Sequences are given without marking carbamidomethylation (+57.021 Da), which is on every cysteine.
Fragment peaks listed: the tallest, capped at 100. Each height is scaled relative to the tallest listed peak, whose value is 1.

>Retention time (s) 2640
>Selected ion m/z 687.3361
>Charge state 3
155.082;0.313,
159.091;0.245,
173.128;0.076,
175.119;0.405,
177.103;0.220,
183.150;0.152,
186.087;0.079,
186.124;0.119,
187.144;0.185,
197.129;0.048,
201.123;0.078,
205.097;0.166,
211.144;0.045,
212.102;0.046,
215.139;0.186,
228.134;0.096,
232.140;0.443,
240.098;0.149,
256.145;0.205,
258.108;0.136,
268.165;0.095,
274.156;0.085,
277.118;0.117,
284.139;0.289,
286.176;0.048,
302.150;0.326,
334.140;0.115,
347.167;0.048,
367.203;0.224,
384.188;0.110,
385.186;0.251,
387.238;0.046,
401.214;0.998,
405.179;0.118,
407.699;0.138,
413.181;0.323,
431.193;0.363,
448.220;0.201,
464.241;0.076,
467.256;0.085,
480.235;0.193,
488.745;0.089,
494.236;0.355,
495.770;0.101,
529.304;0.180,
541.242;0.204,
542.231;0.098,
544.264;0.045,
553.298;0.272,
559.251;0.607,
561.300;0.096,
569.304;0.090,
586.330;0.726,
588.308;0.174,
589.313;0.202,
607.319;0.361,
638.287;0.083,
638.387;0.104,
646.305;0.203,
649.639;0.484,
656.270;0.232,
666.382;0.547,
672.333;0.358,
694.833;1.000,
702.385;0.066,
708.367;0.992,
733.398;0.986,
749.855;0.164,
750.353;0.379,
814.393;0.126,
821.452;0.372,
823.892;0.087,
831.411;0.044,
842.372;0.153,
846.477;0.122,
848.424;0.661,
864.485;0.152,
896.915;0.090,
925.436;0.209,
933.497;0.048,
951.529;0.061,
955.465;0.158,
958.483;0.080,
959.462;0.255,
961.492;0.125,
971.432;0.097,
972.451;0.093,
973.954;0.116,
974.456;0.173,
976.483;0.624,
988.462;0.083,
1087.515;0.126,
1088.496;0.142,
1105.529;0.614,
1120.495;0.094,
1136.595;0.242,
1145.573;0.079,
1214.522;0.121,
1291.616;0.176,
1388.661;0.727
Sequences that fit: none found
Observed mass: 2058.986 Da

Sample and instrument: Enzyme used for proteolysis: trypsin. Setup: Q Exactive HF, HCD.